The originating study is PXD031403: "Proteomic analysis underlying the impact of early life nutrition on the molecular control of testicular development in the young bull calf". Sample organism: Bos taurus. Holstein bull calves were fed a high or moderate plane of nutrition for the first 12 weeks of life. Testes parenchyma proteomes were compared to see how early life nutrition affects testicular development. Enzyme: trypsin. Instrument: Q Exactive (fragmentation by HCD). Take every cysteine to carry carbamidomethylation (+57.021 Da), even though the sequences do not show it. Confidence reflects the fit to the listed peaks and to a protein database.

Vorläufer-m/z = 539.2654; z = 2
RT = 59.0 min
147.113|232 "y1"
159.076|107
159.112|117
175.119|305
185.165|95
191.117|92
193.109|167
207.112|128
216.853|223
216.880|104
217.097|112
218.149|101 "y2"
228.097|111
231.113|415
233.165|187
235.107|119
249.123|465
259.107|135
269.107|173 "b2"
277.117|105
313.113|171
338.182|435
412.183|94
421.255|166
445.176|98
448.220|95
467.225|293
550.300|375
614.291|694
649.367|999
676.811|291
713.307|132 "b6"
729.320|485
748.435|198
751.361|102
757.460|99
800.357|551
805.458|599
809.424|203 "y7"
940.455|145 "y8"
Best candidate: HMMLEAFAK, probability 0.90
Modifications: none; Share of listed intensity explained: 10%; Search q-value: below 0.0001; From protein: Peroxisomal carnitine O-octanoyltransferase (CROT, O19094); Taxon: Bos taurus
Probable co-eluting peptide: EFADFEYR, charge 2, m/z 538.74; its peaks: y1 175.119, b2 277.117, y2 338.182, y3 467.225, y4 614.291, y5 729.320, y6 800.357